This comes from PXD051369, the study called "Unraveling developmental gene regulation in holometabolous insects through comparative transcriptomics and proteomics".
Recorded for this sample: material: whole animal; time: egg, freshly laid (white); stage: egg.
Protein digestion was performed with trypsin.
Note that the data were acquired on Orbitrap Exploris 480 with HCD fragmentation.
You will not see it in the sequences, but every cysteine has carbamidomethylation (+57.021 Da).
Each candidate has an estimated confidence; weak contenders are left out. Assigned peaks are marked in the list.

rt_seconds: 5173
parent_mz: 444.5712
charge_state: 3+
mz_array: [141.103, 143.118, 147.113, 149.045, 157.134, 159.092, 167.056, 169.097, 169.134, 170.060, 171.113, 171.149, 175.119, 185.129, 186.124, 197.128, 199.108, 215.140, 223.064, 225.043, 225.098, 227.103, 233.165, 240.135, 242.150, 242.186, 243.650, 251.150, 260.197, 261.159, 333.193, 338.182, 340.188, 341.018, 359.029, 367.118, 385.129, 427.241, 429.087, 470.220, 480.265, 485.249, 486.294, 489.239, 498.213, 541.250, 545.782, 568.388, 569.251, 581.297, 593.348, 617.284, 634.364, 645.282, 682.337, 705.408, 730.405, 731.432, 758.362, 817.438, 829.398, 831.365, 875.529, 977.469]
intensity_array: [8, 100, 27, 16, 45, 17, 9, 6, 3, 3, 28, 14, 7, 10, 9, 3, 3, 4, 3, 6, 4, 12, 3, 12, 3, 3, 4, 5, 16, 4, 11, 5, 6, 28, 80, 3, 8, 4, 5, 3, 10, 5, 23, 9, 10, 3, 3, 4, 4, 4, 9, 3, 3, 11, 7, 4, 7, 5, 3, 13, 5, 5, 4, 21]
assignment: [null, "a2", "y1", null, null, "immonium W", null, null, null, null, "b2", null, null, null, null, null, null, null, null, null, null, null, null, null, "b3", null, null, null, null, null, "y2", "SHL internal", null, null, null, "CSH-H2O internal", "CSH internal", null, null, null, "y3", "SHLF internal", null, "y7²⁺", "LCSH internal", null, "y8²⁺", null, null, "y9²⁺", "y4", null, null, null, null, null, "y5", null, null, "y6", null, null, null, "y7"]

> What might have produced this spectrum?
AVALCSHLFWK
Conf.: almost certain, 99%
Close rivals: none found